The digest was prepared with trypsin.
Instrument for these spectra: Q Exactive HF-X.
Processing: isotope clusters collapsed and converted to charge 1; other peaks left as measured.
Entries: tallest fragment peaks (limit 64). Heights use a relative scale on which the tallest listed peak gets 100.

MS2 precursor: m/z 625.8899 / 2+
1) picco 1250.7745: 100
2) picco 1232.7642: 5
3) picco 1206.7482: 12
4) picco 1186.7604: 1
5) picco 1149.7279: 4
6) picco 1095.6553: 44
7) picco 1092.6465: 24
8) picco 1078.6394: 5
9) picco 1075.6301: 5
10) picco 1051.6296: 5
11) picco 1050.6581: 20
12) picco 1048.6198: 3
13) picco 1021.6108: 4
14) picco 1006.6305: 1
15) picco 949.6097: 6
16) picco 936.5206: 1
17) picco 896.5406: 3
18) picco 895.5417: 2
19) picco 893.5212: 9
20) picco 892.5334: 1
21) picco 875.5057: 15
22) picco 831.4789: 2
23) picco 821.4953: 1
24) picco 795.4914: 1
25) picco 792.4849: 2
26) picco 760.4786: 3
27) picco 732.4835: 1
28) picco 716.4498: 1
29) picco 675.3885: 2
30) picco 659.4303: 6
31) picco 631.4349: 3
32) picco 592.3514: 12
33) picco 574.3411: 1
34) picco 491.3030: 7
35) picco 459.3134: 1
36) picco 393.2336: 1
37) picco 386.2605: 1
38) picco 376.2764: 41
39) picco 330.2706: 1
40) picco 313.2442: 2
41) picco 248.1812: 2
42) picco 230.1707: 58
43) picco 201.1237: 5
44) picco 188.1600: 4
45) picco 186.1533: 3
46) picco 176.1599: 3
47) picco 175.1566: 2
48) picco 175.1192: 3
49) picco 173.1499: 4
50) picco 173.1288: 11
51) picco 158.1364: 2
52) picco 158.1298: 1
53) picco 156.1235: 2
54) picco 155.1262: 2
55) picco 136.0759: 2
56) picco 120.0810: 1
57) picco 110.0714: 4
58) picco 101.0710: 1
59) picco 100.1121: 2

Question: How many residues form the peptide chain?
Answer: 7 amino acid residues.

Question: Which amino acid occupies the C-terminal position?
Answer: Residue: lysine (K).

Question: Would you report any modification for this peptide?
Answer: Yes, record a TMT 6/10/11-plex tag on K4 and a TMT 6/10/11-plex tag on K7.

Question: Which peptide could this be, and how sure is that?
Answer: TLSK(tmt)ESK(tmt), probability 0.90

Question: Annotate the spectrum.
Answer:
* 1250.7745 = parent
* 230.1707 = tag ion
* 376.2764 = y_1
* 875.5057 = b_6
* 592.3514 = y_3
* 949.6097 = y_4
* 659.4303 = b_4
* 1149.7279 = y_6
* 631.4349 = a_4
* 574.3411 = y_3-H2O

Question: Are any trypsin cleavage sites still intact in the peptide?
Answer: missed=1; after K4.